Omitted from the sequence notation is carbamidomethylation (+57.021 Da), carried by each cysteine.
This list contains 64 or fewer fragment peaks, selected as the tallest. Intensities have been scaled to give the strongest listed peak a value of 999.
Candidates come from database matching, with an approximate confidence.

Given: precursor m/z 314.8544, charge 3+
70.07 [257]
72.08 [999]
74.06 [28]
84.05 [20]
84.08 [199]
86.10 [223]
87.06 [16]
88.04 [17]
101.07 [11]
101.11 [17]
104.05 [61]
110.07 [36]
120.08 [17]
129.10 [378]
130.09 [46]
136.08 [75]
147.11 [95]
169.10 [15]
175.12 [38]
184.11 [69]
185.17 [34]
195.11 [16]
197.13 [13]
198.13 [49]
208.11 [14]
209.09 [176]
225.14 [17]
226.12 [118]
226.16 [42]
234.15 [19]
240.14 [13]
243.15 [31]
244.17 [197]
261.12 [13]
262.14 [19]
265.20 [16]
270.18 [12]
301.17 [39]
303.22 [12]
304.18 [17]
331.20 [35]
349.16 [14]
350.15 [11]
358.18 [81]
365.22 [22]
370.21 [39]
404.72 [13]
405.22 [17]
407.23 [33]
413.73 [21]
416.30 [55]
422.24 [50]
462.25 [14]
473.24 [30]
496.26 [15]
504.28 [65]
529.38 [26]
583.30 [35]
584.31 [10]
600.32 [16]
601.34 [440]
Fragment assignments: immonium P at 70.07, immonium V at 72.08, y1(2+) at 74.06, immonium K-17 at 84.08, immonium N at 87.06, immonium K at 101.11, y1-18 at 129.10, y1-17 at 130.09, immonium Y at 136.08, y1 at 147.11, int. PP at 195.11, y2-18 at 226.16, int. NK at 243.15, y2 at 244.17, int. PY at 261.12, y5(2+) at 301.17, int. PPY at 358.18, y6(2+) at 365.22, y3 at 407.23, y7-17(2+) at 413.73, y7(2+) at 422.24, y4 at 504.28, y5-17 at 584.31, y5 at 601.34
Candidate: VNKPPYPK
ID confidence: 99%
Mass error: +8.4 ppm | Share of listed intensity explained: 70% | Bond coverage: 7 of 7 | Observed mass: 941.541 Da

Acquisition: Sample source (organism): Homo sapiens. The study asks how tyrosine phosphorylation of RIPK1 regulates TNF-induced cell death and inflammation. For the proteomics part, Flag-tagged human RIPK1 was overexpressed in HEK293T cells and immunoprecipitated to identify associated proteins, including candidate kinases, by LC-MS/MS of excised gel bands. Conditions of this sample: strain: HEK293T; material: cells; genotype: overexpression of Flag-tagged human RIPK1; treatment: anti-Flag pull-down of Flag-RIPK1; extract: anti-Flag immunoprecipitate, in-gel tryptic digest. Digestion protease: trypsin. Setup: Orbitrap Fusion, HCD.